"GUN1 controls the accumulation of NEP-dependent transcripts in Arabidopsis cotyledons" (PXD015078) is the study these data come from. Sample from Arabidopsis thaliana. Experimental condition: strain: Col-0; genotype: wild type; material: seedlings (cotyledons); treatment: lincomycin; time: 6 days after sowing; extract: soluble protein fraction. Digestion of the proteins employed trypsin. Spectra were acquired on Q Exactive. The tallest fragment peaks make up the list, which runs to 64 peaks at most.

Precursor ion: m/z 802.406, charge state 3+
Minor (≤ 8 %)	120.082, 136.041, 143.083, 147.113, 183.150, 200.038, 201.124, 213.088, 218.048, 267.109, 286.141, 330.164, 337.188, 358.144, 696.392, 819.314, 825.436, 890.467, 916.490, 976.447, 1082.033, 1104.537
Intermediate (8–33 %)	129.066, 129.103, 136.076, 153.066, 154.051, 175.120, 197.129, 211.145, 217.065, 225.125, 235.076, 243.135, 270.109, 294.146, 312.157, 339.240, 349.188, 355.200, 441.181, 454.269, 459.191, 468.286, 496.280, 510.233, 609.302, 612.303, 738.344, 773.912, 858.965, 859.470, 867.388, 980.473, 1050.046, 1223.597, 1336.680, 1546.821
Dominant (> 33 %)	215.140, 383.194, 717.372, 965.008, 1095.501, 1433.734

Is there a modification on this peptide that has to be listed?
Yes - oxidation on M4 and deamidation on N6.

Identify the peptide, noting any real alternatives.
1. EISM(ox)PN(deam)GLLPLKDIEEVGYDR, 98%

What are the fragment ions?
136.076 imm. Y
175.120 y1+
183.150 internal-LP-CO
201.124 internal-IS
211.145 internal-LP
213.088 internal-PN(deam)
215.140 a2+
217.065 internal-SM(ox)-H2O
225.125 b2-H2O+
235.076 internal-SM(ox)
243.135 b2+
270.109 internal-PN(deam)G
286.141 internal-N(deam)GL
312.157 b3-H2O+
330.164 b3+
339.240 internal-PLK
383.194 internal-PN(deam)GL
454.269 internal-PLKD
459.191 b4-H2O+
496.280 internal-PN(deam)GLL
510.233 y4+
609.302 y5+
612.303 y10++
696.392 internal-PLKDIE
717.372 y12++
738.344 y6+
773.912 y13++
825.436 b15-H2O++
858.965 y15++
859.470 y15++ M+1
867.388 y7+
965.008 y17++
980.473 y8+
1050.046 y19-CH4SO++
1082.033 y19++
1095.501 y9+
1223.597 y10+
1336.680 y11+
1433.734 y12+
1546.821 y13+

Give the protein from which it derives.
(thale cress) hypothetical protein (AT9943_LOCUS759, A0A5S9TFP6), residues 31 to 51 (shared; other genes: 2).

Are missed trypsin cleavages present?
No cut occurred after K12, so the count is 1.

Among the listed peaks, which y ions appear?
y1, y4, y5, y6, y7, y8, y9, y10, y11, y12, y13, y15, y17 and y19.